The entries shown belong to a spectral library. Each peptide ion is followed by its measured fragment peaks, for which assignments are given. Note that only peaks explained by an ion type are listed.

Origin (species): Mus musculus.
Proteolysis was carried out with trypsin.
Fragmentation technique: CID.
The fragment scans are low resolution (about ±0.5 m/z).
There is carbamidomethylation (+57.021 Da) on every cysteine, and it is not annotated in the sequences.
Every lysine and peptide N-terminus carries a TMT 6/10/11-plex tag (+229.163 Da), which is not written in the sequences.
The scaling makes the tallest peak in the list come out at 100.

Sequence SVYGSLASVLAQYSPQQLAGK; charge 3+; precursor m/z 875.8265
<pre>
376.2 = 11 "y1"
433.2 = 24 "y2"
485.7 = 11 "y7++"
504.2 = 20 "y3"
529.4 = 17 "y8++"
547.2 = 11 "b9++"
603.8 = 47 "b10++"
610.7 = 10 "y9++"
617.2 = 8 "y4"
639.3 = 70 "b11++"
674.9 = 7 "y10++"
703.2 = 10 "b12++"
710.3 = 9 "y11++"
745.3 = 5 "y5"
784.6 = 100 "b13++"
828.4 = 54 "b14++"
907.2 = 6 "b7"
970.3 = 50 "y7"
971.4 = 10 "y7 iso1"
1052.5 = 5 "b18-H2O++"
1057.4 = 92 "y8"
1062.0 = 21 "b18++"
1075.3 = 7 "b9-H2O"
1093.4 = 13 "b9"
1125.5 = 7 "b20++"
1206.5 = 9 "b10"
1207.5 = 7 "b10 iso1"
1220.4 = 19 "y9"
1221.4 = 9 "y9 iso1"
1277.3 = 11 "b11"
1348.7 = 10 "y10"
1405.5 = 6 "b12"
1406.5 = 5 "b12 iso1"
1568.6 = 11 "b13"
1569.4 = 6 "b13 iso1"
1655.5 = 7 "b14"
1656.6 = 5 "b14 iso1"
</pre>
P(correct): 0.99

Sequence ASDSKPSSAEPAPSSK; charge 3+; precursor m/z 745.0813
<pre>
324.2 = 3 "y4++"
408.1 = 2 "y6++"
463.2 = 3 "y2"
474.3 = 7 "b5++"
503.1 = 23 "b3"
504.0 = 5 "b3 iso1"
550.2 = 3 "y3"
566.2 = 3 "b7++"
609.7 = 7 "b8++"
643.6 = 3 "y11++"
645.3 = 15 "b9++"
647.2 = 27 "y4"
648.1 = 3 "y4 iso1"
700.7 = 2 "b10-H2O++"
709.8 = 100 "b10++"
718.1 = 3 "y5"
738.9 = 11 "precursor-H2O+++"
758.5 = 7 "b11++"
793.8 = 27 "b12++"
815.2 = 42 "y6"
816.3 = 10 "y6 iso1"
822.3 = 3 "y12++"
865.9 = 45 "y13++"
944.2 = 4 "y7"
947.4 = 4 "b5"
966.7 = 4 "y15++"
1286.3 = 4 "y11"
1287.3 = 2 "y11 iso1"
1418.5 = 5 "b10"
1419.5 = 1 "b10 iso1"
</pre>
P(correct): 0.99

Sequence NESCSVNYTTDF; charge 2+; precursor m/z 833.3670
<pre>
281.1 = 7 "y2"
382.1 = 11 "y3"
465.1 = 4 "y4-H2O"
473.1 = 8 "b2"
483.1 = 37 "y4"
484.2 = 4 "y4 iso1"
560.2 = 9 "b3"
646.1 = 20 "y5"
647.2 = 2 "y5 iso1"
720.2 = 23 "b4"
760.1 = 69 "y6"
761.1 = 11 "y6 iso1"
807.0 = 18 "b5"
824.3 = 60 "precursor-H2O++"
859.1 = 6 "y7"
906.2 = 100 "b6"
907.3 = 13 "b6 iso1"
946.2 = 18 "y8"
1020.2 = 29 "b7"
1021.2 = 4 "b7 iso1"
1106.3 = 5 "y9"
1183.5 = 98 "b8"
1193.3 = 4 "y10"
1284.3 = 29 "b9"
1285.4 = 5 "b9 iso1"
1385.3 = 6 "b10"
</pre>
P(correct): 0.99